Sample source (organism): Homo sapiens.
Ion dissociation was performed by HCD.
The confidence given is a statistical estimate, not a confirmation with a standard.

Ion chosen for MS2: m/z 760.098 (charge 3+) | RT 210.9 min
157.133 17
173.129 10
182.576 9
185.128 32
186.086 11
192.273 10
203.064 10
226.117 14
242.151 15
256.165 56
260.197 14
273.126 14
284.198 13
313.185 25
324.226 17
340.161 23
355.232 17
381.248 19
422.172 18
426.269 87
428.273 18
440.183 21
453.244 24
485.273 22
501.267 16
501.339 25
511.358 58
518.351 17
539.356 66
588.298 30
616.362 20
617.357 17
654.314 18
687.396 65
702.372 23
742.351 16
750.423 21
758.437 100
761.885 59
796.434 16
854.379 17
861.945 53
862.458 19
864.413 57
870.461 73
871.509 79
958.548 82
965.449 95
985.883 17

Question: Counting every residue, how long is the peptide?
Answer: 23 residues long.

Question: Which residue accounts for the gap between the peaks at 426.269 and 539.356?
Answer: Observed difference: 113.087. Matching residue: leucine or isoleucine (L/I). Residue mass: 113.084.

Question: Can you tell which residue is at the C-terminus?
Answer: K (lysine).

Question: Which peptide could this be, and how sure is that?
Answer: LAALGLPGANLNSQSLAADQLLK, probability 0.99

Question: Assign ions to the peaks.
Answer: 157.133 a2 | 185.128 b2 | 186.086 internal AN | 226.117 internal PGA | 242.151 internal QL | 256.165 b3 | 260.197 y2 | 284.198 internal LGL | 313.185 internal AALG | 340.161 internal PGAN | 355.232 internal QLL | 381.248 internal LGLP | 426.269 b5 | 453.244 internal PGANL | 501.339 y4 | 511.358 a6 | 539.356 b6 | 616.362 y5 | 687.396 y6 | 758.437 y7 | 861.945 y17-NH3++ | 870.461 y17++ | 871.509 y8 | 958.548 y9

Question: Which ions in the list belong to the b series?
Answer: b2, b3, b5 and b6.

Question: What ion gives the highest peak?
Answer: The peak at m/z 758.437 is y7: the last 7 residues (AADQLLK), charge 1+.

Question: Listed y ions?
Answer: y2, y4, y5, y6, y7, y8, y9 and y17.

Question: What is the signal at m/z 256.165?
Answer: The ion b3 gives the peak at m/z 256.165; it corresponds to the first 3 residues (LAA), charge 1+.